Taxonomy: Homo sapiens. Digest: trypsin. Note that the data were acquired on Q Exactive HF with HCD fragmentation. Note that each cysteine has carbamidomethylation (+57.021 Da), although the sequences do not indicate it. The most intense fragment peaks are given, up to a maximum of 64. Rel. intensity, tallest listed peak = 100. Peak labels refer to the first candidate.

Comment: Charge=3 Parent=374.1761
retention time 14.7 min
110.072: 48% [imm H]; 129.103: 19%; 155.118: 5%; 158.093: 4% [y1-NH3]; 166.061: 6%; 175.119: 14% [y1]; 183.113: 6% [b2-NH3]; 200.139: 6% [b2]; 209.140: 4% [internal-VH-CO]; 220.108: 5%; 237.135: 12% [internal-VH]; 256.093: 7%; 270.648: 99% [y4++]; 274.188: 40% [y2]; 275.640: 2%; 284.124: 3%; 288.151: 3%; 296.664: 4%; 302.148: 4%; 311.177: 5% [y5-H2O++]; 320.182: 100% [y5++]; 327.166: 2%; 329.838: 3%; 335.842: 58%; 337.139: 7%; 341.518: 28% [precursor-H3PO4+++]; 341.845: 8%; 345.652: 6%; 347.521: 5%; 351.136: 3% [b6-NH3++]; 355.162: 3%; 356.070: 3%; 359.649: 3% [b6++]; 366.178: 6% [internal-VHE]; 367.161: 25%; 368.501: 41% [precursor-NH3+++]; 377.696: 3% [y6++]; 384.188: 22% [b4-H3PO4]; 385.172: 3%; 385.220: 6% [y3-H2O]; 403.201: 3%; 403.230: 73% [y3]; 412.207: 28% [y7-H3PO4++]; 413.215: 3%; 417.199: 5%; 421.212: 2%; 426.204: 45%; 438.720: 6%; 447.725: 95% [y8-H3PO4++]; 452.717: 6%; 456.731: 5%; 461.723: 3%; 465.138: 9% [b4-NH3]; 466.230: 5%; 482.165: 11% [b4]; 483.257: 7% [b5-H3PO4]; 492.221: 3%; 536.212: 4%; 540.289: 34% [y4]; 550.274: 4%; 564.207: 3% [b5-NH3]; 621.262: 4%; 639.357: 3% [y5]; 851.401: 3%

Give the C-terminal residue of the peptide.
R, that is, arginine.

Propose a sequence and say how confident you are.
KAS[+79.9663]DVHEVR
Assignment confidence: 99%

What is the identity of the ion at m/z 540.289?
m/z 540.289 = y4; the last 4 residues (HEVR), charge 1+.

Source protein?
Pyruvate kinase PKM (PKM, P14618), residues 247 to 255.